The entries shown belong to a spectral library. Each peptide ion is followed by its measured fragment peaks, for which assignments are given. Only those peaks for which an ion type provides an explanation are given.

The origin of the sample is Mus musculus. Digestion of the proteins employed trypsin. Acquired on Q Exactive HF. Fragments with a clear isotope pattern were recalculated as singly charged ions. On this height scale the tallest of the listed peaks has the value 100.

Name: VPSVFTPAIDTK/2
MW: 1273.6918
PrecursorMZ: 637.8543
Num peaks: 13
147.113 51 y1
169.133 27 a2
197.129 33 b2
248.160 31 y2
266.150 36 b3-H2O
284.160 48 b3
397.208 18 internal-PAID
644.361 84 y6
745.410 42 y7
892.474 100 y8
991.544 27 y9
1078.578 81 y10
1175.630 69 y11
Chance of being right: 99%